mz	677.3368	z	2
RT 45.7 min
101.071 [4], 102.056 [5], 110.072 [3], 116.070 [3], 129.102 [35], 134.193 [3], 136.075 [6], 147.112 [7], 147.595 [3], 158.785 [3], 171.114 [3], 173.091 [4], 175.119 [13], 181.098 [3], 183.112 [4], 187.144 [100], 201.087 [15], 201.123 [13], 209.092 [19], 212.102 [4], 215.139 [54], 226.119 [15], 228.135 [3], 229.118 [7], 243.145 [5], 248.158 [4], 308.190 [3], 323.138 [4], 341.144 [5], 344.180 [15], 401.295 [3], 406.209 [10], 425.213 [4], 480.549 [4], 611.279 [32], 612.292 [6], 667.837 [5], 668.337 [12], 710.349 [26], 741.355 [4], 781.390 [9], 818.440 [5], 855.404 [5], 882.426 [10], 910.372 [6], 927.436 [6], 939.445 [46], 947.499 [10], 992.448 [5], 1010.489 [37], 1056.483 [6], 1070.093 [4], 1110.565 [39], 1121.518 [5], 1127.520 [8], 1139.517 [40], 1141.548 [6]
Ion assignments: 175.12 = y(1) +R, 425.21 = y(3) +SY, 611.28 = y(5) +GE, 710.35 = y(6) +V, 781.39 = y(7) +A, 882.43 = y(8) +T, 939.45 = y(9) +G, 1010.49 = y(10) +A, 1139.52 = y(11) +E, 215.14 = b(2) +TL, 344.18 = b(3) +E, 1121.52 = y(11)-H2O, 187.14 = a(2), 668.34 = precursor-H2O^2, 171.11 = int(AV), 173.09 = int(TA), 201.09 = int(EA), 228.14 = int(AVG), 102.06 = immonium E, 136.08 = immonium Y
ID: TLEAGTAVGESYR
Est. probability: 99%
Not ruled out: -
Mods: none
Formula: C57H92N16O22
Calculated monoisotopic mass: 1352.6572 Da
Bond coverage: 9 of 12
Protein's organism: Drosophila melanogaster
Neutral mass: 1352.659 Da

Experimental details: The sample derives from Drosophila melanogaster. Conditions of this sample: strain: w1118; material: sperm from seminal vesicles; time: 7 days old; medium: cornmeal medium. For digestion, trypsin was used. Instrument for these spectra: Q Exactive.